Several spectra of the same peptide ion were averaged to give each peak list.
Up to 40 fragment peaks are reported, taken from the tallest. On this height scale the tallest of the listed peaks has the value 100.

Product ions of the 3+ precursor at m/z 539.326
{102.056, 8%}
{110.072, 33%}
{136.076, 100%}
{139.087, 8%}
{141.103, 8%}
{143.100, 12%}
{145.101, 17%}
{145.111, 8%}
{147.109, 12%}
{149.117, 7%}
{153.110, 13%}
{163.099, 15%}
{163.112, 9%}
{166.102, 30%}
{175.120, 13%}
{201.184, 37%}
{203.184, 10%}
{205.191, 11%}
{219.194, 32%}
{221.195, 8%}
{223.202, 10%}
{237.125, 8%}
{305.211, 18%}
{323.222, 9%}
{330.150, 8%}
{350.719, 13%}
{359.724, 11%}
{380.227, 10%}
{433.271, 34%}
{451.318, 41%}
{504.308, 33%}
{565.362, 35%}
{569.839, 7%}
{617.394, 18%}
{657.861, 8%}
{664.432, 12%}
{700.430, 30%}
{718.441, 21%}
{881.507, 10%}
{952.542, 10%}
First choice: [iTRAQ8plex]-QALTYAVNK[iTRAQ8plex] (99%)
Modified residues: an iTRAQ 8-plex tag on the N-terminus and an iTRAQ 8-plex tag on K9
Elemental formula: C59[13C]14H122N18[15N]2O20
Theoretical neutral mass: 1614.9555 Da
Share of listed intensity explained: 51%
Protein: Dipeptide-binding protein (dppA, P23847)
Species: Escherichia coli
Order not fixed by the main ion series: none
Marked peaks: 136.076: Y immonium; 305.211: cleaved tag; 359.724: y4-NH3²⁺; 433.271: b1; 451.318: y1; 504.308: b2; 565.362: y2; 617.394: b3; 664.432: y3; 700.430: b4-H2O; 718.441: b4; 881.507: b5; 952.542: b6

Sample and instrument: The origin of the sample is Escherichia coli. Fragmentation was done with HCD.